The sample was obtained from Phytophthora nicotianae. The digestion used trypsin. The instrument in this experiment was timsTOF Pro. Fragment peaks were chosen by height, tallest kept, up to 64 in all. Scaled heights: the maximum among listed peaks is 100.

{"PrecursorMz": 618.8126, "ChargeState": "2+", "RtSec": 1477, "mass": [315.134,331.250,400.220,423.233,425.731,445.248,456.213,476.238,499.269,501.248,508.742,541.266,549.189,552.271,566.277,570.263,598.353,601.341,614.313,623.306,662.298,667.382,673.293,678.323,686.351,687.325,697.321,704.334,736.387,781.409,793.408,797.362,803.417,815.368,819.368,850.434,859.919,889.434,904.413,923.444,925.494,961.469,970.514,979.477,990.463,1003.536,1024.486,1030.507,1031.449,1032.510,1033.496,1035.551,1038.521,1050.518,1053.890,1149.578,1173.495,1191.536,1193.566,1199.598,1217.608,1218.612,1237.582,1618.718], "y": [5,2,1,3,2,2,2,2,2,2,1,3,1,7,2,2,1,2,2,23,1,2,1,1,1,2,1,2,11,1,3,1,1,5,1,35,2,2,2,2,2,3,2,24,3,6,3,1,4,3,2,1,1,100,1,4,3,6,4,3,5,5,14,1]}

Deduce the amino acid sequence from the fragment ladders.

The precursor at m/z 618.8126, charge 2+, has a neutral mass of 1235.611 Da.

y ladder from the C-terminus, baseline water + proton = 19.018:
y? 552.271: +533.253 = a stretch that the mass alone does not identify
y? 623.306: +71.035 = A
y? 736.387: +113.081 = L/I
y? 850.434: +114.047 = N
y? 979.477: +129.043 = E
y? 1050.518: +71.041 = A
y? 1149.578: +99.060 = V
From the last y ion to the whole peptide (MH+): 87.04 = S

b ladder (N-terminus first), start = proton (1.007):
b? 614.313: +613.306 = a stretch that the mass alone does not identify
b? 961.469: +347.156 = a stretch that the mass alone does not identify
(MH+ - H2O) less the final b ion: 257.14 = a mass that would fit E + K, or R + T

Given the precursor mass, the b ion at 961.469 and the y ion at 552.271 break bonds that are 276.11 apart: a mass that would fit E + F

Together the steps give SVAENLA<276.11><257.14>, with each open stretch written as its mass. Each L may be isoleucine.

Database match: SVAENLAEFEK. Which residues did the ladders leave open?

EF accounts for the 276.11 gap (calc. 276.111).
EK accounts for the 257.14 gap (calc. 257.138).
Total: 1235.603 Da calculated, 1235.611 Da from the precursor.

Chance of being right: 0.99
Fragment matches:
ion	m/z
internal-AEN	315.134
y4	552.271
b6	614.313
y5	623.306
y6	736.387
b8-NH3	797.362
y7	850.434
b9	961.469
y8	979.477
y9-H2O	1032.510
y9-NH3	1033.496
y9	1050.518
y10	1149.578